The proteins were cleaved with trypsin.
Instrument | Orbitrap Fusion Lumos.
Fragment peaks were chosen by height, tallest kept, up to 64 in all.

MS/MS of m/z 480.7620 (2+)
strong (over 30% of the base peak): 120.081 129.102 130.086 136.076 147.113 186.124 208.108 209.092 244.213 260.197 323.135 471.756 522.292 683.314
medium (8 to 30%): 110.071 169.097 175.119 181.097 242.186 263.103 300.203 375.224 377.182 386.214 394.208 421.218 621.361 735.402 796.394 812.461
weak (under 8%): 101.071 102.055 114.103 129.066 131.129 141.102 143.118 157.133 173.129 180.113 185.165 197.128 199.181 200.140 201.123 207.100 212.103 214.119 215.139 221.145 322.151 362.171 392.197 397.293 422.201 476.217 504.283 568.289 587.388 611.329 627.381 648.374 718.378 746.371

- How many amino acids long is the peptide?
  The peptide has 8 residues.

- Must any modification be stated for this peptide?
  No, there is none to report.

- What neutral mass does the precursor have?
  The m/z less the proton mass (1.00728), all multiplied by 2, is 959.509 Da.

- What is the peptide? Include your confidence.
  QPNVFDLK (confident, 99%)

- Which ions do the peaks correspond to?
  a1 (101.07) | F immonium (120.08) | y1-H2O (129.10) | y1-NH3 (130.09) | y1 (147.11) | int NV-CO (186.12) | b2-H2O (208.11) | b2-NH3 (209.09) | int PN (212.10) | int NV (214.12) | y2-H2O (242.19) | y2 (260.20) | int FD (263.10) | b3-H2O (322.15) | b3-NH3 (323.14) | int VFD (362.17) | y3 (375.22) | b4-H2O (421.22) | b4-NH3 (422.20) | p-H2O^2 (471.76) | int NVFD (476.22) | y4-H2O (504.28) | y4 (522.29) | b5-H2O (568.29) | y5 (621.36) | b6-H2O (683.31) | y6-NH3 (718.38) | y6 (735.40) | b7-H2O (796.39)

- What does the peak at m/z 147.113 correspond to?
  m/z 147.113, ion y1, the last residue (K), charge 1+.

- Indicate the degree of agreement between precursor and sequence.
  Calc. m/z 480.7611, error +1.9 ppm.

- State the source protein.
  Signal recognition particle 19 kDa protein, putative (EHI_006160, C4M2Q0), residues 40 to 47.